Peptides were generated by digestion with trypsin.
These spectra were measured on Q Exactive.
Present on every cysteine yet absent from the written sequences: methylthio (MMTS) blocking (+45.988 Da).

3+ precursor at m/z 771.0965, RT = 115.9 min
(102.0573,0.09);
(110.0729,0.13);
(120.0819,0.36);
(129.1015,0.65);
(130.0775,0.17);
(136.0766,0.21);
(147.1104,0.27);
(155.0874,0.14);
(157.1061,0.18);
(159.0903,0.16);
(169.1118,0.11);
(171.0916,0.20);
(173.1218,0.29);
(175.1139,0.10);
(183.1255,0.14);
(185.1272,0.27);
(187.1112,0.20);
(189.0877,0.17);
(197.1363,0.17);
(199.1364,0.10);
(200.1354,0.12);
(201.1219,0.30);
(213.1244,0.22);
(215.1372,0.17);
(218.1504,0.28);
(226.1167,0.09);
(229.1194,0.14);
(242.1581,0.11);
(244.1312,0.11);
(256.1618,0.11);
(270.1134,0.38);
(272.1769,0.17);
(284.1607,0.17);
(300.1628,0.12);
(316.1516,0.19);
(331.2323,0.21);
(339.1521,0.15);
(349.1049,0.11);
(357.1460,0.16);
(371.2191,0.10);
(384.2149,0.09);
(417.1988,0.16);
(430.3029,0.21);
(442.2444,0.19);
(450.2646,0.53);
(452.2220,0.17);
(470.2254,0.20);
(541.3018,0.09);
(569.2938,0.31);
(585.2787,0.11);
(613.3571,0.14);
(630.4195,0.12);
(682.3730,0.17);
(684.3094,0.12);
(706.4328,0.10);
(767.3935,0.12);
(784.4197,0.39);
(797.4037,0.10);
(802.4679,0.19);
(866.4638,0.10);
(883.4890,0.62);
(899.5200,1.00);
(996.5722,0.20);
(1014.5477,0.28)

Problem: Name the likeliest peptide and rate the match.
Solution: KLEELGNVLTSLDPGDSIVIAK
Reliability: 0.99

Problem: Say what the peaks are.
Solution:
m/z 147.1104: y1 +K
m/z 218.1504: y2 +A
m/z 331.2323: y3 +I
m/z 430.3029: y4 +V
m/z 630.4195: y6 +SI
m/z 802.4679: y8 +GD
m/z 899.5200: y9 +P
m/z 450.2646: y9 2+
m/z 1014.5477: y10 +D
m/z 613.3571: b5
m/z 784.4197: b7 +GN
m/z 883.4890: b8 +V
m/z 442.2444: b8 2+
m/z 996.5722: b9 +L
m/z 129.1015: y1-H2O
m/z 201.1219: y2-NH3
m/z 767.3935: b7-NH3
m/z 866.4638: b8-NH3
m/z 316.1516: internal-SLD
m/z 417.1988: internal-TSLD
m/z 470.2254: internal-PGDSI
m/z 569.2938: internal-PGDSIV